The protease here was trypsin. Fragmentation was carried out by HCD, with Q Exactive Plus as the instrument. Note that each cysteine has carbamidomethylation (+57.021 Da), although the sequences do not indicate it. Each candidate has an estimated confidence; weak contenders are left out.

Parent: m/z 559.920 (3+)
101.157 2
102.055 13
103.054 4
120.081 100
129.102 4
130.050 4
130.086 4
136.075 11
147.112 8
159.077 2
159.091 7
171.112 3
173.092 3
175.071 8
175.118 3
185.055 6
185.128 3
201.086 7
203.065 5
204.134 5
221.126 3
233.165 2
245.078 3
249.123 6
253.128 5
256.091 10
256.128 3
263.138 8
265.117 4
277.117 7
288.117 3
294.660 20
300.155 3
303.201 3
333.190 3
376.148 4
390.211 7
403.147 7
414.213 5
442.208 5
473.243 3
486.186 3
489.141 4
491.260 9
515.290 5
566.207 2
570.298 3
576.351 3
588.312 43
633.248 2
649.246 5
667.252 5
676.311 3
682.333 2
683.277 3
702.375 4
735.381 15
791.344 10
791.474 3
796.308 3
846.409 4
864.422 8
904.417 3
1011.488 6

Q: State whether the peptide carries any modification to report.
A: No.

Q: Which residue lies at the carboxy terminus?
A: Lysine (K).

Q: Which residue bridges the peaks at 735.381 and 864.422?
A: The gap is 129.041, which matches glutamate (E), residue mass 129.043.

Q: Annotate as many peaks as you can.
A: imm E at 102.06, imm F at 120.08, y1-H2O at 129.10, y1-NH3 at 130.09, imm Y at 136.08, y1 at 147.11, int. SA at 159.08, imm W at 159.09, int. AE-CO at 173.09, a2 at 175.07, b2-H2O at 185.06, int. AE at 201.09, b2 at 203.07, int. TF-CO at 221.13, int. TF at 249.12, b3-H2O at 256.09, int. PTG at 256.13, int. YT at 265.12, int. FE at 277.12, int. SAE at 288.12, y5 2+ at 294.66, y2 at 333.19, y3 at 390.21, b4 at 403.15, int. PTGW at 442.21, y4-H2O at 473.24, y4 at 491.26, b5 at 566.21, y5-H2O at 570.30, y5 at 588.31, b6-H2O at 649.25, b6 at 667.25, y6 at 735.38, b7-H2O at 796.31, y7-H2O at 846.41, y7 at 864.42, y8 at 1011.49

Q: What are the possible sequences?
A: DSAEYTFEFPTGWK [0.99]

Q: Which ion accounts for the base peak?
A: The peak at m/z 120.081 comes from imm F, that is, the immonium ion of phenylalanine.

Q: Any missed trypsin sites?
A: None.

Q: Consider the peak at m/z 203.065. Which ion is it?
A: m/z 203.065 is identified as b2, representing the first 2 residues (DS), charge 1+.